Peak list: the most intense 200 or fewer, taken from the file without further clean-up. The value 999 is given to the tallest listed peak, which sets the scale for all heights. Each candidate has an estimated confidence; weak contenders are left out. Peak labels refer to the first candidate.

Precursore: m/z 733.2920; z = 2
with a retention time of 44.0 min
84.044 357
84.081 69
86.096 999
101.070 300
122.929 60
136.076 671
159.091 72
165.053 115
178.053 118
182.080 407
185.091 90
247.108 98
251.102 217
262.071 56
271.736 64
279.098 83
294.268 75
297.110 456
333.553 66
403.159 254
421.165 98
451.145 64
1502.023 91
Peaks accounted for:
  84.044 E-H2O immonium
  86.096 L/I immonium
  101.070 Q immonium
  136.076 Y immonium
  182.080 y1+
  279.098 y2-H2O+
  297.110 y2+
  403.159 b3-H2O+
  421.165 b3+
  451.145 internal-YGDD
First choice: EYQYGDDQGIDY - fairly confident
PTMs: none
Molecular formula: C64H84N14O26
Monoisotopic mass: 1464.5681 Da
Precursor mass error: +0.9 ppm
Share of listed intensity explained: 76%
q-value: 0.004
Source protein: Calponin-3 (Cnn3, Q9DAW9)
Residues: 319-330
Measured neutral mass: 1464.569 Da
Order not shown by the fragments: E1-Q3, Y4-I10

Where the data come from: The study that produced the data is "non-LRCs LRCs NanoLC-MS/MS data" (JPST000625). The specimen is from Mus musculus. FACS-sorted CD133+CD24– neural progenitor cells by H2B-GFP intensity; proteins digested and analysed by nanoLC-MS/MS on a Q Exactive, two injections per sample. The sample: material: neural progenitor cells (CD133+CD24–), lateral ganglionic eminence; genotype: Tet-on H2B-GFP transgenic; treatment: doxycycline pulse at E9.5; time: embryonic day 17.5. Protein digestion was performed with trypsin. Mass spectrometer: Q Exactive.